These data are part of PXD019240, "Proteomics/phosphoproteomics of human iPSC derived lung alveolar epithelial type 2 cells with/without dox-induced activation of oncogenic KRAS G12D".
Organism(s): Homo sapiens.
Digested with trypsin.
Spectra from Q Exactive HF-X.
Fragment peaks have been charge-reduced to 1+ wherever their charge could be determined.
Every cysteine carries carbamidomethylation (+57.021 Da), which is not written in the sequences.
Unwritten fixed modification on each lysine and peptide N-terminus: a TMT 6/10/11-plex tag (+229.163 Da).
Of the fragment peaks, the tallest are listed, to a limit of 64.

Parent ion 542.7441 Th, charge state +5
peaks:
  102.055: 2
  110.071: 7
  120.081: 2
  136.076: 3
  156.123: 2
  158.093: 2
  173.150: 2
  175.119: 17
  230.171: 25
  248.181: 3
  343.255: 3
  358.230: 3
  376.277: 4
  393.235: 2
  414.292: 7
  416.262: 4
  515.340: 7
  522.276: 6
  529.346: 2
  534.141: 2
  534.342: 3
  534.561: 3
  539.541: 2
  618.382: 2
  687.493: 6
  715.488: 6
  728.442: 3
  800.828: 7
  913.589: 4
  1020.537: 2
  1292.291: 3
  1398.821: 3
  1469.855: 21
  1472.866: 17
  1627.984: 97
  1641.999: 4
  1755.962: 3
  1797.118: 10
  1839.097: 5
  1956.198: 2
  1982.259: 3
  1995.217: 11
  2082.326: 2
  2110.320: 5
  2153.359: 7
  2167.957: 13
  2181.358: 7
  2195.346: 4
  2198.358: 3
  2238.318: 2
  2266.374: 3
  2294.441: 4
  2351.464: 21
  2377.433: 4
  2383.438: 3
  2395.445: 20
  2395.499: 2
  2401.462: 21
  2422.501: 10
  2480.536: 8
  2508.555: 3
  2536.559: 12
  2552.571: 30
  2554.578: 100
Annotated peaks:
| m/z | ion |
|---|---|
| 102.06 | imm(E) |
| 158.09 | y1-NH3 |
| 175.12 | y1 |
| 230.17 | cleaved tag |
| 358.23 | b1 |
| 416.26 | y4 |
| 529.35 | y5 |
| 687.49 | a2 |
| 715.49 | b2 |
| 728.44 | y7 |
| 913.59 | b4 |
| 1797.12 | y12 |
| 1982.26 | b9 |
| 1995.22 | y14 |
| 2082.33 | a10 |
| 2110.32 | b10 |
| 2153.36 | a11 |
| 2181.36 | b11 |
| 2294.44 | b12 |
| 2351.46 | b13 |
| 2422.50 | b14 |
Best candidate: QKPTPKQKEQAIGAIR
Est. probability: 99%
Not ruled out: none
Modifications: only the fixed ones
Calculated mass: 2708.6836 Da
Precursor mass error: +0.2 ppm
Matched intensity: 25%
Bonds covered: 10 of 15
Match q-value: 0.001
From protein: UPF0488 protein C8orf33 (C8orf33, Q9H7E9)
Protein positions: 128-143
Residues whose order the peaks leave open: P3-T4, P5-E9